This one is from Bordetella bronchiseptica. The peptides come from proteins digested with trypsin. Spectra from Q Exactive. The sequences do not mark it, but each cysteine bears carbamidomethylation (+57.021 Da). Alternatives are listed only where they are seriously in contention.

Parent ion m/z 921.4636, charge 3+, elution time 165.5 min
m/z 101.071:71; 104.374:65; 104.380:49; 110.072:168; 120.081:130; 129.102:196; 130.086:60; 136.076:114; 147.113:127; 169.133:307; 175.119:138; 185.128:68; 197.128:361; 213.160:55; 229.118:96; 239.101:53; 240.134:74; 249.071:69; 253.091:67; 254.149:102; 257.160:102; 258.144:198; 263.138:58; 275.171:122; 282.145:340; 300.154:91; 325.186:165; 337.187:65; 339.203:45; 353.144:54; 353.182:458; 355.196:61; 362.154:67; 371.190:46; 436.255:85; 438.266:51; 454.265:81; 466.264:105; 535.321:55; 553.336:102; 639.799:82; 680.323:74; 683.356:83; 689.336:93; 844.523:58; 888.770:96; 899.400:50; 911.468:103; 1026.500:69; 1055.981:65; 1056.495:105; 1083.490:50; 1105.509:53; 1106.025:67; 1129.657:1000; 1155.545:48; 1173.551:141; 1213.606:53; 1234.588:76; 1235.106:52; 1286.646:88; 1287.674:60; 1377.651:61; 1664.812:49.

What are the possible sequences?
VPVGTVVHDADTGEVLFDLDRHDQK - 99%

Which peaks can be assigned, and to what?
101.07 = imm(Q), 110.07 = imm(H), 120.08 = imm(F), 129.10 = y1-H2O, 130.09 = y1-NH3, 147.11 = y1, 169.13 = a2, 197.13 = b2, 254.15 = PVG internal, 257.16 = y2-H2O, 258.14 = y2-NH3, 275.17 = y2, 355.20 = PVGT internal, 436.26 = b5-H2O, 454.27 = b5, 535.32 = b6-H2O, 553.34 = b6, 680.32 = b14-H2O²⁺, 683.36 = y5, 689.34 = b14²⁺, 911.47 = y7, 1026.50 = y8, 1055.98 = y18²⁺, 1105.51 = y19²⁺, 1155.55 = y9-H2O, 1173.55 = y9, 1286.65 = y10, 1377.65 = b14

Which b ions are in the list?
b2, b5, b6 and b14.